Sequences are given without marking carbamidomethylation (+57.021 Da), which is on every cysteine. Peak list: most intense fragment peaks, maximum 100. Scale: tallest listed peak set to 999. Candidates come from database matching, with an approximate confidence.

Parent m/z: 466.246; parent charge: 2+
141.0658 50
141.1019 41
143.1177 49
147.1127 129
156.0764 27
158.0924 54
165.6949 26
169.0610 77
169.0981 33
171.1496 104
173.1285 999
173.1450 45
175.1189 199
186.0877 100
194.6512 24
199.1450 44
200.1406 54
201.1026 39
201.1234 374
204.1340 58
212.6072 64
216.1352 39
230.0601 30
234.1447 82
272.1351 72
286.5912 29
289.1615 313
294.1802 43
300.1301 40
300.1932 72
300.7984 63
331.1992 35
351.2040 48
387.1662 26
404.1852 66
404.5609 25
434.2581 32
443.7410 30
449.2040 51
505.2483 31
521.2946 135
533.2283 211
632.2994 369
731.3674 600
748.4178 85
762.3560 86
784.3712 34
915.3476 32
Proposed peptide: SIVVEDNR
Conf.: firm
Intensity explained: 66%
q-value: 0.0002
Protein match: Mitochondrial import inner membrane translocase subunit Tim21 (Timm21, Q5U2X7)
Species: Rattus norvegicus
Stretches of unproven order: S1-I2
Interpreted peaks:
a_2 173.1285
y_6 731.3674
b_2 201.1234
y_5 632.2994
y_2 289.1615
y_4 533.2283
y_1 175.1189
int VV-CO 171.1496
b_3 300.1932
y_2-NH3 272.1351
y_3 404.1852
y_1-NH3 158.0924
int VV 199.1450
y_3-NH3 387.1662

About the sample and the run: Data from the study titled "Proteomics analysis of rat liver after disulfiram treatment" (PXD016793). The sample material stems from Rattus norvegicus. Sample details: strain: Sprague-Dawley; material: liver; treatment: none (standard diet alone); dose: 0 mg/kg body weight; medium: standard diet; time: 12 weeks. Proteins were cut into peptides with trypsin. The measurements used Q Exactive as the mass spectrometer and HCD for fragmentation.